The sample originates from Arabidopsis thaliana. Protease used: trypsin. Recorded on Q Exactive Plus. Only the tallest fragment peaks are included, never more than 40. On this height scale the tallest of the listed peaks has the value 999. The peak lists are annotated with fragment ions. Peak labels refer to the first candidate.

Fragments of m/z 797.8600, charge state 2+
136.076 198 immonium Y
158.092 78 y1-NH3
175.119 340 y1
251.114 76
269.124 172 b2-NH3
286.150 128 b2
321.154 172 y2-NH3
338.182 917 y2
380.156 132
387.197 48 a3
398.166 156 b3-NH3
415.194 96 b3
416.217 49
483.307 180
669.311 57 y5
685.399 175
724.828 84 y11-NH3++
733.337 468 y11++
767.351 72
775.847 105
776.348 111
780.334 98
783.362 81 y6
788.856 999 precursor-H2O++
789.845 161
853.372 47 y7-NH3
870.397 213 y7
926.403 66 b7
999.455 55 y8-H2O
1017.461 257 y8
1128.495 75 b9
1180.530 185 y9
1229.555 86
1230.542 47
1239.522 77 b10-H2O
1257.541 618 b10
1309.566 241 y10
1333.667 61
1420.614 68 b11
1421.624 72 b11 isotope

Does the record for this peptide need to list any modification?
No, there is none to report.

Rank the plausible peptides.
EREYFSNTTEYR, very strong, 99%